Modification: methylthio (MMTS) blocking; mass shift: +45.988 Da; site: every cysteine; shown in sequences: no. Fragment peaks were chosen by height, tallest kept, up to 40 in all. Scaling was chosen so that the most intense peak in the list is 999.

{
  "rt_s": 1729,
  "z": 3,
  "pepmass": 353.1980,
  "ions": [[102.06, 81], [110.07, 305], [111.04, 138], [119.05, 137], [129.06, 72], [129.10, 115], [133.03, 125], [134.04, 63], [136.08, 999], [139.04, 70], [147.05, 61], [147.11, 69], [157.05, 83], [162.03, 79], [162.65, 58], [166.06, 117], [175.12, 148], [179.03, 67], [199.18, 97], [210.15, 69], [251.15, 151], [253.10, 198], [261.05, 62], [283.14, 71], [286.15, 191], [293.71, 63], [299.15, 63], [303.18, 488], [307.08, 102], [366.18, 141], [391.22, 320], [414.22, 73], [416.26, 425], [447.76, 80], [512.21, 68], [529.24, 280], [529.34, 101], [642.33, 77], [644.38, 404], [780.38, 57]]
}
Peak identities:
  110.07 immonium H
  136.08 immonium Y
  175.12 y1+
  251.15 int(LH)
  253.10 int(HD)
  286.15 y2-NH3+
  303.18 y2+
  366.18 int(LHD)
  391.22 y6++
  414.22 b3+
  416.26 y3+
  447.76 y7++
  529.24 b4+
  642.33 b5+
  644.38 y5+
Best hit: YLHDILQR [near certain]
PTMs: none
Theoretical neutral mass: 1056.5716 Da
Error: +0.5 ppm
Share of listed intensity explained: 67%
Cleavages seen: 7 of 7
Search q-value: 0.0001
Protein: Small ribosomal subunit protein mS35 (RSM24, Q03976)
Location: 250-257
Protein's organism: Saccharomyces cerevisiae
Precursor neutral mass: 1056.572 Da

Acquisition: Species: Saccharomyces cerevisiae. Experimental condition: material: mitochondria; method: Orbitrap Exploris 480, DDA positive mode. Protein cleavage by trypsin.